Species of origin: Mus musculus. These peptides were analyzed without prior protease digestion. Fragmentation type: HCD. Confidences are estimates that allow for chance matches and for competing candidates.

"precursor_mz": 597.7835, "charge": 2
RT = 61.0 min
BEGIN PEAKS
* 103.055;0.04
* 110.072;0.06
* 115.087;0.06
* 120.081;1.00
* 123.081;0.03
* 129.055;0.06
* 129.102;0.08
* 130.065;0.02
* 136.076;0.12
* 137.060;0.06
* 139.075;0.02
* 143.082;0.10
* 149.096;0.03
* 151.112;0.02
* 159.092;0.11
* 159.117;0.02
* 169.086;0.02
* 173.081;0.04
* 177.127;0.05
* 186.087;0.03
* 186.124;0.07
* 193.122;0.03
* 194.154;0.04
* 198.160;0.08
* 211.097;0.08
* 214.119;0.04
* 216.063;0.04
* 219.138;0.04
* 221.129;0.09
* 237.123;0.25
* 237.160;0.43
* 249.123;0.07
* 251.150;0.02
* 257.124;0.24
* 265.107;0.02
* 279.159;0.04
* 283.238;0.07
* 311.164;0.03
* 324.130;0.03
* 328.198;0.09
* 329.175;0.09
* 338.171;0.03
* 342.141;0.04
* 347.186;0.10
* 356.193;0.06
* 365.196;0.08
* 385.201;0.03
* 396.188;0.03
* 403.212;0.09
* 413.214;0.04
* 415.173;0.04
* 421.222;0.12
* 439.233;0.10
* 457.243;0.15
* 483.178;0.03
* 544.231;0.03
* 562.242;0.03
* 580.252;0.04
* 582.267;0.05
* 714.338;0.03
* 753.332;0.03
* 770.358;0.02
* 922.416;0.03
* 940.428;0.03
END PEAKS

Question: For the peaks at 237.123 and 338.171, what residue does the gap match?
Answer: Taking the difference yields 101.048, in agreement with threonine (T), residue mass 101.048.

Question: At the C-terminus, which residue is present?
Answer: Alanine, symbol A.

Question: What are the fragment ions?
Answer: 237.12 (y(2) +FA), 338.17 (y(3) +T), 143.08 (b(2) +AA), 257.12 (b(3) +N), 356.19 (b(4) +V), 413.21 (b(5) +G), 770.36 (b(8) +WNG), 396.19 (b(5)-17), 582.27 (b(6)-17), 753.33 (b(8)-17), 940.43 (b(10)-18), 115.09 (a(2)), 328.20 (a(4)), 186.09 (int. AN), 186.12 (int. NV-28), 214.12 (int. NV), 221.13 (int. TF-28), 249.12 (int. TF), 415.17 (int. GWNG), 120.08 (Imm-F), 159.09 (Imm-W)

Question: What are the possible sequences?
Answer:
* AANVGWNGSTFA (almost certain, 99%)